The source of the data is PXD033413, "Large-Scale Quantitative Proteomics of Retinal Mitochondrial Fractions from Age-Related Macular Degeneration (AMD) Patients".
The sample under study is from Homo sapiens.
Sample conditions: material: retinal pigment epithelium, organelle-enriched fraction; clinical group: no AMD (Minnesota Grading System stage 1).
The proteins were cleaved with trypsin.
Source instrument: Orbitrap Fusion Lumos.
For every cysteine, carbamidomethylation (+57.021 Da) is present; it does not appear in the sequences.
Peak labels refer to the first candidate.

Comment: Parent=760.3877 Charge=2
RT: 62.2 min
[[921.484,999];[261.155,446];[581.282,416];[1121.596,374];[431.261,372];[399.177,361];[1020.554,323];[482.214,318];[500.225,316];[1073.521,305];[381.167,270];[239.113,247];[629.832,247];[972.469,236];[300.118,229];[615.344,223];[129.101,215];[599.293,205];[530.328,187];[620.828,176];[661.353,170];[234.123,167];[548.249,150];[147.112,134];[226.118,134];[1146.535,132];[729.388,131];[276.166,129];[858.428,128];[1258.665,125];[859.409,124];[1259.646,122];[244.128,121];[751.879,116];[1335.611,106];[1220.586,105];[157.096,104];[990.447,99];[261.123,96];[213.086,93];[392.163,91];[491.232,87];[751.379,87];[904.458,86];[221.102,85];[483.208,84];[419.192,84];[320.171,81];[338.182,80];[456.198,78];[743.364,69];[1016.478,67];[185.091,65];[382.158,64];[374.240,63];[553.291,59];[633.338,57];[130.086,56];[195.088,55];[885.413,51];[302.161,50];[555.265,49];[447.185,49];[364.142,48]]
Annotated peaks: 129.101 y1-H2O, 130.086 y1-NH3, 147.112 y1, 157.096 VG internal, 221.102 HT-H2O internal, 234.123 a2, 239.113 HT internal, 244.128 y2-NH3, 261.123 PY internal, 261.155 y2, 320.171 HTV-H2O internal, 338.182 HTV internal, 374.240 y3, 381.167 b3-H2O, 392.163 PYM internal, 399.177 b3, 431.261 y4, 482.214 b4-H2O, 491.232 VPYM internal, 500.225 b4, 530.328 y5, 548.249 PYMVG internal, 581.282 b5-H2O, 599.293 b5, 620.828 y11-H2O++, 629.832 y11++, 751.379 prec-H2O++, 751.879 prec-NH3++, 859.409 b7, 904.458 y8-NH3, 921.484 y8, 990.447 b8, 1020.554 y9, 1121.596 y10, 1146.535 b10, 1258.665 y11
Likeliest peptide: NFHTVPYMVGINK
Reliability: 99%
Share of listed intensity explained: 71% | Cleavages seen: 10 of 12 | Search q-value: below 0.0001 | Protein's organism: Homo sapiens